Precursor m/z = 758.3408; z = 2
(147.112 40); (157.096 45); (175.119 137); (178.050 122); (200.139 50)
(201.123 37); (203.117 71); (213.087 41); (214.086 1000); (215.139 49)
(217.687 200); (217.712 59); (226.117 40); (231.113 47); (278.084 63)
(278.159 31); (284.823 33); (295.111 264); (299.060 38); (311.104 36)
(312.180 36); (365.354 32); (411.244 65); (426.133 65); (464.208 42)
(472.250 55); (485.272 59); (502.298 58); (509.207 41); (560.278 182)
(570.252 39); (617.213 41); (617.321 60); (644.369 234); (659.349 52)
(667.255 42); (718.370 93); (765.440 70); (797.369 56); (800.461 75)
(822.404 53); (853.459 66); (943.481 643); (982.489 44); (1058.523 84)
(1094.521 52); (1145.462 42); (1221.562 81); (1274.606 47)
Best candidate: FM(ox)YDPQTDQNIK (99%)
Modifications: oxidation on M2
Chemical formula: C66H98N16O23S
Monoisotopic mass: 1514.6711 Da
Bond coverage: 7 of 11
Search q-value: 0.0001
Protein's organism: Homo sapiens
Peak identities: 147.112: y1, 231.113: b2-CH4SO, 295.111: b2, 426.133: internal M(ox)YD, 472.250: y8^2, 485.272: y4-NH3, 502.298: y4, 570.252: internal PQTDQ, 617.321: y5, 718.370: y6, 943.481: y8, 1058.523: y9, 1221.562: y10

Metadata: Organism of origin: Homo sapiens. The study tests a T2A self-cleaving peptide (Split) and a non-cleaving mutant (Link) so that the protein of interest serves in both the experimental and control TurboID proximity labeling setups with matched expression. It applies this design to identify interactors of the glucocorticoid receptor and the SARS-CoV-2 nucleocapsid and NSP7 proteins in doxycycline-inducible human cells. Recorded for this sample: material: cells; extract: streptavidin pull-down of biotinylated proteins. Protease used: trypsin. Data acquired on Q Exactive HF. Where isotope peaks gave a fragment's charge, it was converted to its singly charged m/z.